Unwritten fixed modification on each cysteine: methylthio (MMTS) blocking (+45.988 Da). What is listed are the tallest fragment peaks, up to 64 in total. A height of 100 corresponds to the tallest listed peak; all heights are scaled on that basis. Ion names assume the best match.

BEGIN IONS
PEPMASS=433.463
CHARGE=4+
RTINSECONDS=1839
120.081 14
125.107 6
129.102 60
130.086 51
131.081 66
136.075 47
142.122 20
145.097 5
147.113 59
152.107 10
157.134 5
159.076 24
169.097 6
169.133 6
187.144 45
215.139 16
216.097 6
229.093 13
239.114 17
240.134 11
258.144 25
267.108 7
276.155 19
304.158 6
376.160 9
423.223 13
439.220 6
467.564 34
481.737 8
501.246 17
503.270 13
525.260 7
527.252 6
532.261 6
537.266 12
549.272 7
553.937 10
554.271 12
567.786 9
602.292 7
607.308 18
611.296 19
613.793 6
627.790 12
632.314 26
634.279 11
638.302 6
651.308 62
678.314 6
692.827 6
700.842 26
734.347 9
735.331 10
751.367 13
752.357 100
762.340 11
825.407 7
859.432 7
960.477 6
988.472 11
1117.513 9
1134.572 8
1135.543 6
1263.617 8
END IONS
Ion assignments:
- 147.11: y1 +K
- 276.16: y2 +E
- 439.22: y3 +Y
- 607.31: y5 +PA
- 304.16: y5++
- 503.27: y8++ +IRE
- 1134.57: y9 +E
- 1263.62: y10 +E
- 632.31: y10++
- 700.84: y11++ +H
- 467.56: y11+++
- 751.37: y12++ +T
- 501.25: y12+++
- 553.94: y14+++ +SA
- 159.08: b2 +AS
- 611.30: b11++
- 129.10: y1-H2O
- 130.09: y1-NH3
- 258.14: y2-H2O
- 602.29: b11-H2O++
- 638.30: b12-NH3++
- 131.08: a2
- 169.10: int. PA
- 239.11: int. TH
- 267.11: int. HE
- 136.08: Y immonium
- 554.27: y14+++ 13C
Best candidate: ASATHEEIREPAYEK (confident)
Formula: C74H115N21O27; Monoisotopic mass: 1729.8271 Da; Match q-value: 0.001; From protein: LysM domain-containing protein (AXG93_4448s1050, A0A176VD03); Precursor neutral mass: 1729.823 Da; Order not shown by the fragments: I8-E10

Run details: The specimen is from Marchantia polymorpha. Protein cleavage by trypsin. Instrument: Orbitrap Exploris 480 (fragmentation by HCD).